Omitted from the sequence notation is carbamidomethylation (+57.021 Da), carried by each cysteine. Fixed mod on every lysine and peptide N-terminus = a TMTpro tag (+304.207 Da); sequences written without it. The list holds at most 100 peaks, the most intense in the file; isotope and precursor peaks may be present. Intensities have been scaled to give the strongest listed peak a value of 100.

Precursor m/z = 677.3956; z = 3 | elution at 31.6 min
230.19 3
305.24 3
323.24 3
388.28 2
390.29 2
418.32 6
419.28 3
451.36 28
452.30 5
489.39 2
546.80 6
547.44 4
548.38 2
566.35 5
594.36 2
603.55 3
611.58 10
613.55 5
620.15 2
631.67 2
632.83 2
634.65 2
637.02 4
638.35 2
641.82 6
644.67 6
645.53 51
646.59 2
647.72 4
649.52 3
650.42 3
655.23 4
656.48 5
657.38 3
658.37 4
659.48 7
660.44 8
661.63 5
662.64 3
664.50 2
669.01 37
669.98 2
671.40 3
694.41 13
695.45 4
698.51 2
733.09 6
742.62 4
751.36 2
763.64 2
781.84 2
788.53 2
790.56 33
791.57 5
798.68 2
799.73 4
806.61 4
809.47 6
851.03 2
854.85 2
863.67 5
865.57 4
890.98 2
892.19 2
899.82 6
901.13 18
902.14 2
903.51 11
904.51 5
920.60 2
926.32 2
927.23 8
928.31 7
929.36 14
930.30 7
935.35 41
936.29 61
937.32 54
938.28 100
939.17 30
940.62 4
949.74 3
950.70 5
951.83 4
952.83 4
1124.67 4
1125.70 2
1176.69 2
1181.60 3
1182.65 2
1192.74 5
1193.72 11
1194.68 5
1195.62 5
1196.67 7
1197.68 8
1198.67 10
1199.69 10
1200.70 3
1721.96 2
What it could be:
- NQLKEDQDK - near certain
Modifications: only the fixed ones
Elemental formula: C69[13C]21H151N17[15N]6O28
Explained intensity: 36%
Bonds covered: 8 of 8
Source protein: Structural maintenance of chromosomes protein 1A (SMC1A, Q14683)
Species: Homo sapiens
Observed mass: 2029.165 Da
Order not fixed by the main ion series: none
Peak assignments:
451.36: y1
452.30: y1 isotope
566.35: y2
611.58: b5 2+
660.44: b3
669.01: b6 2+
694.41: y3
695.45: y3 isotope
733.09: b7 2+
742.62: y7 2+
790.56: b8 2+
806.61: y8 2+
809.47: y4
938.28: y5
939.17: y5 isotope
1193.72: a5

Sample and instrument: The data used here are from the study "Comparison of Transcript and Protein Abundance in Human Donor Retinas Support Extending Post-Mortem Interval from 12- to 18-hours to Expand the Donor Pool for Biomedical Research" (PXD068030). Sample source (organism): Homo sapiens. The study tested whether extending the post-mortem interval from 12 to 18 hours changes transcript and protein abundance in human donor retinas. Paired eyes from 7 donors were used: the right eye retina was preserved at 12 hours and the left eye at 18 hours. Proteins were measured by TMTpro 16-plex quantitative proteomics, with all samples in one multiplex split into high-pH fractions. Enzyme: trypsin. Instrument = Orbitrap Eclipse; fragmentation = CID. Fragment tolerance: 0.5 m/z.